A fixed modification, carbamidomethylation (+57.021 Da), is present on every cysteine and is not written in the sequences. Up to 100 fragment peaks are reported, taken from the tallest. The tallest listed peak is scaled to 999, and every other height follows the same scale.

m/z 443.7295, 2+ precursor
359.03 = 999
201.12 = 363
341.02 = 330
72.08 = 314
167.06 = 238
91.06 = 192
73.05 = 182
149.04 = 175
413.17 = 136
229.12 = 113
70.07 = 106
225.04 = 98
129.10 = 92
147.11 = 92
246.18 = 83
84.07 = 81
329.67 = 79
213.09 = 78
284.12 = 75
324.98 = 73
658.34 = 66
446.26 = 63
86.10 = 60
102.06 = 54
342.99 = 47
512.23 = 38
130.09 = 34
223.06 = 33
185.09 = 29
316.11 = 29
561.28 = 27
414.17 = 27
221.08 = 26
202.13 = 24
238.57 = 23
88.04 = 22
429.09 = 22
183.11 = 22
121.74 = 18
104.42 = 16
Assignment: VEPDAEVK
Confidence: 99%
Lower-ranked matches: n/a
PTMs: none
Elemental formula: C38H63N9O15
Calculated mass: 885.4444 Da
Backbone bonds with an ion: 6 of 7
Protein match: Hypersensitive-induced reaction protein 4 (SPD_1984, A0A0H2ZQC2)
Position in protein: 168-175
Neutral mass: 885.444 Da
Order not shown by the fragments: V1-E2
Ion assignments: 147.11 is y1; 246.18 is y2; 446.26 is y4; 561.28 is y5; 658.34 is y6; 329.67 is y6 2+; 229.12 is b2; 512.23 is b5; 129.10 is y1-H2O; 130.09 is y1-NH3; 201.12 is a2; 284.12 is int PDA; 316.11 is int DAE; 70.07 is P immonium; 72.08 is V immonium; 88.04 is D immonium; 102.06 is E immonium

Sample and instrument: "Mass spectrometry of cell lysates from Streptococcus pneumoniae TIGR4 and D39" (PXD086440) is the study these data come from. Species listed for the study: Streptococcus pneumoniae TIGR4 and Streptococcus pneumoniae D39. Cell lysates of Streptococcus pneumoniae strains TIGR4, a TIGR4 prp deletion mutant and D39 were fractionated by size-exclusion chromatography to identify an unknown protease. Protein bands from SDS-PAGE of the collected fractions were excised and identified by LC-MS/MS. Experimental condition: strain: TIGR4; genotype: wild type; material: cell lysate; extract: size-exclusion fractions 4-5, >10 kDa, SDS-PAGE band. The protease used was trypsin. Tandem mass spectra were obtained on Q Exactive HF.